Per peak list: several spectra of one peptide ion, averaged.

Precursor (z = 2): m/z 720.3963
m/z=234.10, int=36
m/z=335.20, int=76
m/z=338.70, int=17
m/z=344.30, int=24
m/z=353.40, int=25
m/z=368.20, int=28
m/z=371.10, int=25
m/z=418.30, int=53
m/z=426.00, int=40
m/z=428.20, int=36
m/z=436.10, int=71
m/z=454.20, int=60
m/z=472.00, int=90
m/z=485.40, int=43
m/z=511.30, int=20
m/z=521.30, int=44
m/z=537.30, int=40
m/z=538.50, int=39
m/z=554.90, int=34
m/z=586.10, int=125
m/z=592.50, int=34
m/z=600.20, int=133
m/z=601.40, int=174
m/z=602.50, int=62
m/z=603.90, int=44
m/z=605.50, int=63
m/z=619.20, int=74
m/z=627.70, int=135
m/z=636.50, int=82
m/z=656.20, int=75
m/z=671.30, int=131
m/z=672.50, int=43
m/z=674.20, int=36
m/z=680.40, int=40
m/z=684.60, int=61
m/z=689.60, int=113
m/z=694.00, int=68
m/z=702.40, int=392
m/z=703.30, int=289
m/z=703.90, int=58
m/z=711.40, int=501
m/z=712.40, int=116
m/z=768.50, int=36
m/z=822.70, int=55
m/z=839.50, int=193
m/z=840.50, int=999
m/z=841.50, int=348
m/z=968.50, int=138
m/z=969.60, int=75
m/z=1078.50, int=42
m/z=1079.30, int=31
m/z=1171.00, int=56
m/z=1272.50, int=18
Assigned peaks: y2 (234.10); y3-H2O (344.30); b4 (371.10); b5-H2O (454.20); b5 (472.00); y12++ (586.10); b6 (600.20); y6 (601.40); y6 iso1 (602.50); y13++ (636.50); b7-NH3 (680.40); precursor-H2O++ (711.40); b8 (768.50); b9 (839.50); y9 (840.50); y9 iso1 (841.50); y10 (968.50); y10 iso1 (969.60); b12 (1078.50); b12 iso1 (1079.30)
Interpretation: APTTTKPAAPAAQSK (0.99)
Mods: none
Cleavages seen: 9 of 14
Protein match: Eukaryotic peptide chain release factor GTP-binding subunit (sup35, O74718)
Protein positions: 143-157
Taxon: Schizosaccharomyces pombe

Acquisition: Sample from Schizosaccharomyces pombe. Peptide fragmentation: CID. Fragment tolerance: 0.5 m/z.